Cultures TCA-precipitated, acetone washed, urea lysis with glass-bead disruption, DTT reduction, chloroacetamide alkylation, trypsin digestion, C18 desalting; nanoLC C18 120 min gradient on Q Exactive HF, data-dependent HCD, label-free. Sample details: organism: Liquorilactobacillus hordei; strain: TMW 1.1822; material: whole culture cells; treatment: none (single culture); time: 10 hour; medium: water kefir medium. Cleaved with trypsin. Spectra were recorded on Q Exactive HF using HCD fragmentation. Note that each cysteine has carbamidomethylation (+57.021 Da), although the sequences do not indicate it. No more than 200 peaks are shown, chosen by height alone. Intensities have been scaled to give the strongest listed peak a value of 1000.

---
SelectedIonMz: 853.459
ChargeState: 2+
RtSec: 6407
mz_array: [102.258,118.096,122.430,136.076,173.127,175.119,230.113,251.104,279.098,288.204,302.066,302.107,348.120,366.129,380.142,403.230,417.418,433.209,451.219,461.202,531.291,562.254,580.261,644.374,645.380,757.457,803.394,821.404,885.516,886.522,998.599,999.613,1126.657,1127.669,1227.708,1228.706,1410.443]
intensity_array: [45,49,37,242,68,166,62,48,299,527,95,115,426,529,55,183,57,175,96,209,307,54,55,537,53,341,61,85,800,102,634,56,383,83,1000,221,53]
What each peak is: y1 (175.119), y2 (288.204), y3 (403.230), y4 (531.291), y5 (644.374), y6 (757.457), y7 (885.516), y8 (998.599), y9 (1126.657), y10 (1227.708), b2 (279.098), b3 (366.129), b5 (580.261), b7 (821.404), b3-H2O (348.120), b4-H2O (461.202), b5-H2O (562.254), b7-H2O (803.394), a2 (251.104), TQ internal (230.113), imm(Y) (136.076), y5 13C (645.380), y7 13C (886.522), y9 13C (1127.669), y10 13C (1228.706)
Possible identities:
  YDSITQLQILQDLR, almost certain
Modified residues: none | Formula: C75H124N20O25 | Theoretical neutral mass: 1704.9046 Da | Matched intensity: 89% | Bond coverage: 12 of 13 | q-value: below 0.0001 | Order taken from the database: Y1-D2